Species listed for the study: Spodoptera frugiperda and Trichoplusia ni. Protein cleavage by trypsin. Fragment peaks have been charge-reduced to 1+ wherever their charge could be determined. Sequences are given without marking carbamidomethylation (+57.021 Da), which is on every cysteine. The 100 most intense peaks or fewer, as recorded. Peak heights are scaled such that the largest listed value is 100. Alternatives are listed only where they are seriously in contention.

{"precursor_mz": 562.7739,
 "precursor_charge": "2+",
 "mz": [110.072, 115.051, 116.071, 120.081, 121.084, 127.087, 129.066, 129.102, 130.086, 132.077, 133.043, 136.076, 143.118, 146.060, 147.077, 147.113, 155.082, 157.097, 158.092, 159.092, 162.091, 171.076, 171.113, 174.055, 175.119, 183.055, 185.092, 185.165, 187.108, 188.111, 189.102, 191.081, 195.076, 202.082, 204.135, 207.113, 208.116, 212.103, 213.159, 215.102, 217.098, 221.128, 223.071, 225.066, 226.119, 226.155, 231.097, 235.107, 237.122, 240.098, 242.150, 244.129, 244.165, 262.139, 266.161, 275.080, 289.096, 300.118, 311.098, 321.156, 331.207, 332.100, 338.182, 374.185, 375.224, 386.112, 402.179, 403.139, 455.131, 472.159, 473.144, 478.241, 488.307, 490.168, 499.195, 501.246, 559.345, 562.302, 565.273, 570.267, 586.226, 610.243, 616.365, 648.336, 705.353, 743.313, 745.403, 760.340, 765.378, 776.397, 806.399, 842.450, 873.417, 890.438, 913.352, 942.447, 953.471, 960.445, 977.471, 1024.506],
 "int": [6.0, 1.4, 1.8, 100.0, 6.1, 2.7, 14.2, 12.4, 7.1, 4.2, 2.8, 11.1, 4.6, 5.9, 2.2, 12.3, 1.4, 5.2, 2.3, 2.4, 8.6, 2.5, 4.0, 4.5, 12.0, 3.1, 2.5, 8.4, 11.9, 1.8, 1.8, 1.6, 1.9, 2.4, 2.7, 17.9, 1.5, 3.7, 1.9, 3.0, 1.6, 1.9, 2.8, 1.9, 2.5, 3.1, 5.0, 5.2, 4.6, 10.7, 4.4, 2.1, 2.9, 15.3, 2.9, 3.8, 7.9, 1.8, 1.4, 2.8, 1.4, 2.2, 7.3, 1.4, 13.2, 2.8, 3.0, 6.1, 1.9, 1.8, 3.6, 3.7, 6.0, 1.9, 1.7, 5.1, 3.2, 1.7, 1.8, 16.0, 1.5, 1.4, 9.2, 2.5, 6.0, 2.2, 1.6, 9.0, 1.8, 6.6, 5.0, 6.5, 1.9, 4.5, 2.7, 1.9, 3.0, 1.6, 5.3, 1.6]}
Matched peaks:
120.08 → immonium F
121.08 → immonium F M+1
129.10 → y1-H2O
130.09 → y1-NH3
133.04 → immonium C(cam)
147.11 → y1
207.11 → a2
208.12 → a2 M+1
217.10 → b2-H2O
235.11 → b2
242.15 → internal GAI
244.13 → y2-H2O
262.14 → y2
289.10 → internal CGA
321.16 → a3
332.10 → internal NCG
375.22 → y3
402.18 → internal CGAI
403.14 → internal NCGA
488.31 → y4
559.35 → y5
616.37 → y6
776.40 → y7
873.42 → y8-NH3
890.44 → y8
960.45 → y9-NH3
977.47 → y9
Sequences that fit:
- FSNCGAILDK, probability 99%
PTMs: only the fixed ones
Theoretical neutral mass: 1123.5332 Da
Error: +0.0 ppm
Order not shown by the fragments: none